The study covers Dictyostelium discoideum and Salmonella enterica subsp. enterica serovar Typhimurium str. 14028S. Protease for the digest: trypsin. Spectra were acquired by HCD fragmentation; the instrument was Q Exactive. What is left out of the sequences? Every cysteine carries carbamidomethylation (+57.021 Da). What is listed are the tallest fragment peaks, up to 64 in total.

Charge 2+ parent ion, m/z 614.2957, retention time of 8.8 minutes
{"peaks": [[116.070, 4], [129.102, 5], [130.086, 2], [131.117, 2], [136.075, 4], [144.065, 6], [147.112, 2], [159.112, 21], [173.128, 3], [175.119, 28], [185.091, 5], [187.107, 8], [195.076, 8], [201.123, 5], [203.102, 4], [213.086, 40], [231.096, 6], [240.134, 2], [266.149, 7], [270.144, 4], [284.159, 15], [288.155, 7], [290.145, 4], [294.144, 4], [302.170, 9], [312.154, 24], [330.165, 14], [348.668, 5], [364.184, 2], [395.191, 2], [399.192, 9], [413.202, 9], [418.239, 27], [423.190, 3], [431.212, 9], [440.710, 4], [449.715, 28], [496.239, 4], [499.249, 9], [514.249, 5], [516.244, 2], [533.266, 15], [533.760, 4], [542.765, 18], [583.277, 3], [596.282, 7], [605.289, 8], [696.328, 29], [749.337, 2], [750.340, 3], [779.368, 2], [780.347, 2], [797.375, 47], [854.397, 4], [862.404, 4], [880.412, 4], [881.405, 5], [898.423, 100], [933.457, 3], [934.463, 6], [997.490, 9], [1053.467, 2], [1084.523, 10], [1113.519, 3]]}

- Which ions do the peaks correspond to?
  y1 +R 175.119 | y2 +D 290.145 | y3 +K 418.239 | y4 +D 533.266 | y5 +Y 696.328 | y5++ 348.668 | y6 +T 797.375 | y6++ 399.192 | y7 +T 898.423 | y7++ 449.715 | y8 +V 997.490 | y8++ 499.249 | y9 +S 1084.523 | y9++ 542.765 | b1 +(+42.01)-T 144.065 | b2 +S 231.096 | b3 +V 330.165 | b4 +T 431.212 | b9 1053.467 | y4-NH3 516.244 | y6-H2O 779.368 | y6-NH3 780.347 | y7-H2O 880.412 | y7-H2O++ 440.710 | y9-H2O++ 533.760 | b2-H2O 213.086 | b3-H2O 312.154 | b4-H2O 413.202 | b5-H2O 514.249 | a1 116.070 | a2 203.102 | a3 302.170 | prec-H2O++ 605.289 | int. SV-CO 159.112 | int. VT-CO 173.128 | int. SV 187.107 | int. VT 201.123 | int. SVT-H2O 270.144 | int. SVT 288.155 | Y immonium 136.075

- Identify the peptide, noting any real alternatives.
  (+42.01)-TSVTTYDKDR
Posterior probability: 99%

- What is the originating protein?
  WD40 repeat-containing protein (utp5, Q8T2Q3, Dictyostelium discoideum), residues 2 to 11.

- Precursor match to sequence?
  Calculation gives m/z 614.2962, hence an error of -0.9 ppm.